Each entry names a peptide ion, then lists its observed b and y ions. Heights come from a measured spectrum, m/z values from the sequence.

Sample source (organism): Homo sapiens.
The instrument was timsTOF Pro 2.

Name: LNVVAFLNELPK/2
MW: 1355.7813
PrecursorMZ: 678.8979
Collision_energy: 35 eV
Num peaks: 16
228.134 79 b2
244.166 100 y2
327.203 82 b3
357.250 15 y3
426.271 70 b4
486.292 97 y4
497.308 18 b5
600.335 14 y5
644.377 15 b6
713.419 62 y6
757.461 15 b7
860.488 52 y7
931.525 65 y8
1030.593 66 y9
1129.662 20 y10
1243.704 31 y11

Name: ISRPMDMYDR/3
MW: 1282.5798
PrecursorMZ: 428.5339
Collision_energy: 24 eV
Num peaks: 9
290.146 50 y2
350.142 100 y5^2+
453.209 45 y3
584.250 86 y4
585.755 84 y9^2+
699.277 19 y5
700.345 45 b6
830.317 38 y6
927.370 57 y7

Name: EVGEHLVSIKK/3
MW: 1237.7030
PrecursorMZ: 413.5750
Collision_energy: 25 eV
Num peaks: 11
275.208 16 y2
388.292 12 y3
412.771 48 y7^2+
475.324 48 y4
477.293 37 y8^2+
505.803 100 y9^2+
546.806 11 b10^2+
552.241 12 b5
574.392 52 y5
687.476 48 y6
824.535 45 y7

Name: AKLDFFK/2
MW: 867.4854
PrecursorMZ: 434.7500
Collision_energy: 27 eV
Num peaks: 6
294.181 100 y2
428.250 38 b4
441.250 47 y3
556.277 36 y4
669.361 75 y5
797.456 40 y6

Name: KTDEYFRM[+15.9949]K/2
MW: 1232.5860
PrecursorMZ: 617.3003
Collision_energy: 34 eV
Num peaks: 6
450.249 91 y3
474.219 19 b4
597.318 64 y4
637.283 79 b5
760.381 100 y5
784.351 30 b6

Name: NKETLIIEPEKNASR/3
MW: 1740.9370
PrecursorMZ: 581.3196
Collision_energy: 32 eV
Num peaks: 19
333.188 10 y3
401.214 100 y7^2+
447.231 49 y4
473.235 21 b4
522.278 45 y9^2+
575.326 45 y5
578.820 47 y10^2+
586.320 37 b5
699.404 10 b6
704.369 56 y6
705.385 43 b12^2+
750.407 60 y13^2+
784.420 22 b14^2+
801.421 95 y7
812.488 20 b7
930.464 40 y8
1043.548 10 y9
1156.632 21 y10
1370.764 11 y12

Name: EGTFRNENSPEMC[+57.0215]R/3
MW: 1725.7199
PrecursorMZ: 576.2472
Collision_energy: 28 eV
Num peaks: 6
346.646 28 y5^2+
466.190 24 y3
595.233 92 y4
692.285 100 y5
779.317 20 y6
1035.449 22 b9

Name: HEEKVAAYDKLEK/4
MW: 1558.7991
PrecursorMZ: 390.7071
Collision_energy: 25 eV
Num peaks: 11
267.109 71 b2
276.155 52 y2
312.161 46 b5^2+
389.239 100 y3
396.151 60 b3
517.334 51 y4
632.361 68 y5
694.352 11 b6
795.425 46 y6
866.462 48 y7
937.499 23 y8